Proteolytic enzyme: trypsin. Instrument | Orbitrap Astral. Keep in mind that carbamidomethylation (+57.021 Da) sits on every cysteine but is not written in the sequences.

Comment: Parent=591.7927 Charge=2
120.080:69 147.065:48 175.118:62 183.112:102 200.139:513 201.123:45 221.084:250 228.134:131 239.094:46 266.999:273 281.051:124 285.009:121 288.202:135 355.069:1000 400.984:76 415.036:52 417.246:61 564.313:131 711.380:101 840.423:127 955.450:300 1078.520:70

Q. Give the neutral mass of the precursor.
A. Multiplying (m/z − 1.00728) by 2 gives a neutral mass of 1181.571 Da.

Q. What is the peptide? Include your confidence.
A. NLDEFFEIR
Confidence: 99%
Competing matches: n/a

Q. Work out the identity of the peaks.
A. 200.139 = a2, 955.450 = y7, 288.202 = y2, 228.134 = b2, 564.313 = y4, 840.423 = y6, 711.380 = y5, 120.080 = imm. F, 175.118 = y1, 417.246 = y3

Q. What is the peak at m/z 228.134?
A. That peak, m/z 228.134, is b2: the first 2 residues (NL), charge 1+.

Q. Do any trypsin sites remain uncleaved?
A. No missed cleavages.